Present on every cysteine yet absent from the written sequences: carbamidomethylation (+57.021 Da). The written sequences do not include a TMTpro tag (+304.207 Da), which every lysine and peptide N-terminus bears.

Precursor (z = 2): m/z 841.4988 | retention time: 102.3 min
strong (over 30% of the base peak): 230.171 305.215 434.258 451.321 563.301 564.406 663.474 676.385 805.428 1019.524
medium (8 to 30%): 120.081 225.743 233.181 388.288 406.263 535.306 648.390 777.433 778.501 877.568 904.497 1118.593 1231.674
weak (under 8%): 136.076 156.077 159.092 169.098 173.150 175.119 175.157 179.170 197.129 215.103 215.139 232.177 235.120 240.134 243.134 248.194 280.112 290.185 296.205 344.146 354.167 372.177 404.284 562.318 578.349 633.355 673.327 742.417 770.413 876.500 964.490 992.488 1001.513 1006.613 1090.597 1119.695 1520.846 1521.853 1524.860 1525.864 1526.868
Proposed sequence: EELEVDVLK
Chance of being right: 0.99
PTMs: only the fixed ones
Elemental formula: C63[13C]14H130N12[15N]4O24
Theoretical neutral mass: 1680.9795 Da
Explained intensity: 76%
Protein match: A-kinase anchor protein SPHKAP (Sphkap, P0C6C0)
Protein positions: 1473-1481
Precursor neutral mass: 1680.983 Da
Order not shown by the fragments: none
Identified fragments: internal VD (215.10); internal EL-CO (215.14); internal EL (243.13); whole tag (305.22); internal EVD (344.15); internal ELE-H2O (354.17); internal ELE (372.18); a1 (406.26); b1 (434.26); y1 (451.32); a2 (535.31); b2 (563.30); y2 (564.41); a3 (648.39); y3 (663.47); b3 (676.39); a4 (777.43); y4 (778.50); b4 (805.43); a5 (876.50); y5 (877.57); b5 (904.50); b6-H2O (1001.51); y6 (1006.61); b6 (1019.52); a7 (1090.60); b7 (1118.59); y7 (1119.70); b8 (1231.67)

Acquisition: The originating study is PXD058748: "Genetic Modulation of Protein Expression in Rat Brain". Species: Rattus norvegicus. Sample conditions: material: whole brain. Digested with trypsin. Peptides were fragmented with HCD and the spectra were recorded on Orbitrap Fusion.